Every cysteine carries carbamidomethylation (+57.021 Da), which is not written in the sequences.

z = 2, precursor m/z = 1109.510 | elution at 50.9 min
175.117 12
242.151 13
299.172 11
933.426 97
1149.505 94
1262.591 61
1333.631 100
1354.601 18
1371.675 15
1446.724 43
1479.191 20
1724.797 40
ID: MSSFGDFIALSEPCDEITAK (prob. 90%)
Chemical formula: C96H148N22O34S2
Monoisotopic mass: 2216.9970 Da
Bonds covered: 5 of 19
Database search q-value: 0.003
Source protein: Bifunctional purine biosynthesis protein ATIC (NEZAVI_LOCUS11841, A0A9P0MQ80)
Organism: Nezara viridula
Observed mass: 2217.005 Da
Order not fixed by the main ion series: M1-F7, S11-E12, P13-K20
Peak assignments: y8 at 933.426; y10 at 1149.505; y11 at 1262.591; y12 at 1333.631; y13 at 1446.724

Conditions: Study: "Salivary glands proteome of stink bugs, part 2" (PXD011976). The sample was prepared from Nezara viridula. Recorded for this sample: material: salivary glands; sex and stage: mature female; extract: soluble protein extract, trypsin digest. Protein digestion was performed with trypsin. The instrument in this experiment was Q Exactive Plus.